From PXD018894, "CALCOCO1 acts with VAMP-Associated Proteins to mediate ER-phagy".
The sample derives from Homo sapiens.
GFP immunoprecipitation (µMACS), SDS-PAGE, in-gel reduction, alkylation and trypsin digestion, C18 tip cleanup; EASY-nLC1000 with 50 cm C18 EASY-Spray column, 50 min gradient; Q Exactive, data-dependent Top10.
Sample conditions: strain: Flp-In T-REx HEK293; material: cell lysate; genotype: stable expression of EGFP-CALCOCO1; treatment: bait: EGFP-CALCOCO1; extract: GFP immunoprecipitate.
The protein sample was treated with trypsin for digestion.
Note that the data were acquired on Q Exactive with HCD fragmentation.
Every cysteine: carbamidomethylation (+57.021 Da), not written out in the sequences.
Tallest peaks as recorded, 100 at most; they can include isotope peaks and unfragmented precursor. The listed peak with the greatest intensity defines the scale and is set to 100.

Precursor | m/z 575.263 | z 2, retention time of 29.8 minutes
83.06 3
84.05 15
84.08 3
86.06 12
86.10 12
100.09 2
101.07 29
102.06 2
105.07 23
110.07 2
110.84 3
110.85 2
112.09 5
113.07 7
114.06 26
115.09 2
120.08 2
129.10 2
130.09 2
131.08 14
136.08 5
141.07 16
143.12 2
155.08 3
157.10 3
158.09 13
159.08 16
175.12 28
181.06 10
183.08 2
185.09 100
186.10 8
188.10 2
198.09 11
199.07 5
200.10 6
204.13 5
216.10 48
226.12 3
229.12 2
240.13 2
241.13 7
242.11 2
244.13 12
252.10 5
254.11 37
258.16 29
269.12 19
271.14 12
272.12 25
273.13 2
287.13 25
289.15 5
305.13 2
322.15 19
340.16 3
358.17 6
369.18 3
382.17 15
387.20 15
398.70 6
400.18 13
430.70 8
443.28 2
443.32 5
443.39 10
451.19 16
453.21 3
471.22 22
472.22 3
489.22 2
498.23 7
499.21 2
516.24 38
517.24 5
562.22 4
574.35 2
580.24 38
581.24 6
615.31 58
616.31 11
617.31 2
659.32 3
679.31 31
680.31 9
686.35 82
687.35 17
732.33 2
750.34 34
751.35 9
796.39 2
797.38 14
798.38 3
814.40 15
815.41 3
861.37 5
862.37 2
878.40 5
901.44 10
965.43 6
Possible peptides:
1. [Acetyl]-AASQAVEEM[Oxidation]R | 0.99
Modified residues: acetylation on the N-terminus and oxidation on M9; Elemental formula: C45H76N14O19S; Species: Homo sapiens
Identified fragments:
- 84.05: imm(E-H2O)
- 86.06: a1
- 101.07: imm(Q)
- 102.06: imm(E)
- 112.09: imm(R-NH3)
- 114.06: b1
- 131.08: internal-AS-CO
- 141.07: internal-AS-H2O
- 157.10: a2
- 158.09: y1-NH3
- 159.08: internal-AS
- 175.12: y1
- 185.09: b2
- 186.10: b2 iso1
- 188.10: internal-SQ-CO
- 198.09: internal-SQ-H2O
- 200.10: internal-QA
- 216.10: internal-SQ
- 229.12: internal-VE
- 244.13: a3
- 254.11: b3-H2O
- 258.16: y2-CH4SO
- 269.12: internal-ASQ-H2O
- 272.12: b3
- 273.13: b3 iso1
- 287.13: internal-ASQ
- 305.13: y2-NH3
- 322.15: y2
- 340.16: y5^2
- 358.17: internal-ASQA
- 382.17: b4-H2O
- 387.20: y3-CH4SO
- 400.18: b4
- 430.70: y7-H2O^2
- 451.19: y3
- 453.21: b5-H2O
- 471.22: b5
- 472.22: b5 iso1
- 516.24: y4-CH4SO
- 517.24: y4-CH4SO iso1
- 562.22: y4-H2O
- 580.24: y4
- 581.24: y4 iso1
- 615.31: y5-CH4SO
- 616.31: y5-CH4SO iso1
- 617.31: y5-CH4SO iso2
- 679.31: y5
- 680.31: y5 iso1
- 686.35: y6-CH4SO
- 687.35: y6-CH4SO iso1
- 732.33: y6-H2O
- 750.34: y6
- 751.35: y6 iso1
- 814.40: y7-CH4SO
- 815.41: y7-CH4SO iso1
- 861.37: y7-NH3
- 862.37: y7-NH3 iso1
- 878.40: y7
- 901.44: y8-CH4SO
- 965.43: y8